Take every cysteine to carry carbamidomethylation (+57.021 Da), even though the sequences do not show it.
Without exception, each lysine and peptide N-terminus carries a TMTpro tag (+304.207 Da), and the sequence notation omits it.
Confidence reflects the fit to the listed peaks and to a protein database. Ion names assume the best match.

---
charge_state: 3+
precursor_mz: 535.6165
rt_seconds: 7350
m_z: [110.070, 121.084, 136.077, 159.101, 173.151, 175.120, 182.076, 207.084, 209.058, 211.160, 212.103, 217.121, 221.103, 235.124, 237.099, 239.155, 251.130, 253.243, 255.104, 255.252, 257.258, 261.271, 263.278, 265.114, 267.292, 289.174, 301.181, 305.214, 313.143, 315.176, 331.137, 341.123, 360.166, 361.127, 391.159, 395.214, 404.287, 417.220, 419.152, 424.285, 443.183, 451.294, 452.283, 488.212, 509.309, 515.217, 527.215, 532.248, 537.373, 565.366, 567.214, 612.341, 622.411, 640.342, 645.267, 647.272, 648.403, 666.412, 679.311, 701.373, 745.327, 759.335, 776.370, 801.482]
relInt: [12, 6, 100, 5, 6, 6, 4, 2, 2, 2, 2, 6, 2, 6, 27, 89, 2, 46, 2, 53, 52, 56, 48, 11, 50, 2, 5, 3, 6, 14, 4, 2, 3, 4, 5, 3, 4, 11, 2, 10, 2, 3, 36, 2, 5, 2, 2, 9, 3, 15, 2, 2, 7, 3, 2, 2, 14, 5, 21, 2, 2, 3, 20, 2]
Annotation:
175.120	y1
417.220	y3
532.248	y4
679.311	y5
776.370	y6
452.283	b1
565.366	b2
666.412	b3
515.217	y4-NH3
759.335	y6-NH3
648.403	b3-H2O
424.285	a1
537.373	a2
391.159	int FDQ
488.212	int PFDQ
136.077	Imm-Y
305.214	cleaved tag
First choice: FITYPFDQNR
Confidence: 99%
Close rivals: -
Molecular formula: C69[13C]7H110N16[15N]2O20; Mass error: -2.7 ppm; Explained intensity: 32%; Bond coverage: 8 of 9; Residues whose order the peaks leave open: Q8-N9

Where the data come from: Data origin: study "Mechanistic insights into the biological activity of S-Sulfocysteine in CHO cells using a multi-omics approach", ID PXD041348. Sample species: Cricetulus griseus. Recorded for this sample: run type: fraction series; strain: CHO-K1 GS; material: cells; extract: tryptic peptides, high pH reversed-phase fraction; fraction: fraction 4. Cleaved with trypsin. Note that the instrument was timsTOF Pro.